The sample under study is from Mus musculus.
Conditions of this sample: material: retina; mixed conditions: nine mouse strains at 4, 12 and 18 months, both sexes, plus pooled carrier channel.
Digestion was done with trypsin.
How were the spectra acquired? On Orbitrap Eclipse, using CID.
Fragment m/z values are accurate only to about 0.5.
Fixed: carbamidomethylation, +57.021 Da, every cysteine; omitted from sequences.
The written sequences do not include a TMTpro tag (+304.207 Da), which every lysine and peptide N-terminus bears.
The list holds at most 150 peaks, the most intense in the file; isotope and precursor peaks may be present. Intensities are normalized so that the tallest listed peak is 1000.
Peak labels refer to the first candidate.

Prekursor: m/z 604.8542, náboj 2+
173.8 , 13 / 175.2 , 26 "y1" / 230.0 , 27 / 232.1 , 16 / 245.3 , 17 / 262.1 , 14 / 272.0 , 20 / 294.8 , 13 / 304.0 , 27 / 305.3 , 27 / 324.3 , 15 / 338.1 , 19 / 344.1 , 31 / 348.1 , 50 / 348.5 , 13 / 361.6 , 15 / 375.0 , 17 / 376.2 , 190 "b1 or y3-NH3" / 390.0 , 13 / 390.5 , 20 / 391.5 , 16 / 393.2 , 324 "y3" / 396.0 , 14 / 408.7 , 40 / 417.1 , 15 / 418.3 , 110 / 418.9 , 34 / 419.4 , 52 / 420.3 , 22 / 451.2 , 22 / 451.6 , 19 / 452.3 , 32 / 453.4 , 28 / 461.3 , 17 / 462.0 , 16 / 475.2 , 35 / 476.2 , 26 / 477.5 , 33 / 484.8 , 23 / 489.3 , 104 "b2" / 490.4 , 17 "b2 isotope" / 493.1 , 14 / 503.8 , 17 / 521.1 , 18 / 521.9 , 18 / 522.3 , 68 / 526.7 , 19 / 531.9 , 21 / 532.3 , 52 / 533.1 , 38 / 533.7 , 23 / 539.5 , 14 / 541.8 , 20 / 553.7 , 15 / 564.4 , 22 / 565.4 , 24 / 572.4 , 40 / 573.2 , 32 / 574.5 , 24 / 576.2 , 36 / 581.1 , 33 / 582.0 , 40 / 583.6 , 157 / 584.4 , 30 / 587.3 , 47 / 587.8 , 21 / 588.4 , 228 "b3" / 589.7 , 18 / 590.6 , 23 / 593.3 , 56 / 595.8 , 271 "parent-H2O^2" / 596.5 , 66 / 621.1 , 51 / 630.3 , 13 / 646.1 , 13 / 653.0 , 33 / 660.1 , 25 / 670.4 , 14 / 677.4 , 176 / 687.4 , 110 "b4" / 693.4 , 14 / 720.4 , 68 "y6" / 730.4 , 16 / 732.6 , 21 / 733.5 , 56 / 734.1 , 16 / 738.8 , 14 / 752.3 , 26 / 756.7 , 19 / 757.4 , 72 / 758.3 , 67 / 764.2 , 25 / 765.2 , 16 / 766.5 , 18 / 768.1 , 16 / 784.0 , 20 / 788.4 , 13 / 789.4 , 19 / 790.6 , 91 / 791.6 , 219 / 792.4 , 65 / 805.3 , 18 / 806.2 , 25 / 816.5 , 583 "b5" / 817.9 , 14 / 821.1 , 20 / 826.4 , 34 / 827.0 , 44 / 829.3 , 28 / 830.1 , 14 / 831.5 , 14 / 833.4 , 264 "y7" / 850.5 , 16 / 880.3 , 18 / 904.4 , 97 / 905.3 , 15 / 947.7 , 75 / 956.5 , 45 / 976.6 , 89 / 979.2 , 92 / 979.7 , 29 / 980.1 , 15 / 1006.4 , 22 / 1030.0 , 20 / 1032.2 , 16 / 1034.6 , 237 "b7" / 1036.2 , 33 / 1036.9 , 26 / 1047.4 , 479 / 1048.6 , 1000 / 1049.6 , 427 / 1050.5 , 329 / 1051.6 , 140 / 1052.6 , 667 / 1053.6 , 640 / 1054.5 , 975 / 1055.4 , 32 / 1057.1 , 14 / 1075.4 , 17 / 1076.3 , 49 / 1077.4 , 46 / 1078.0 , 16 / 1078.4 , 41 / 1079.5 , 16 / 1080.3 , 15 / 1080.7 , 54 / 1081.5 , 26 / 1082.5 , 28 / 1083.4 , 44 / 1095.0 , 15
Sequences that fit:
  ALVVEMSR: 99%
Modifications: only the fixed ones
Theoretical neutral mass: 1207.6919 Da
Precursor mass error: +1.6 ppm
Intensity explained: 21%
Cleavages seen: 6 of 7
Order not shown by the fragments: M6-S7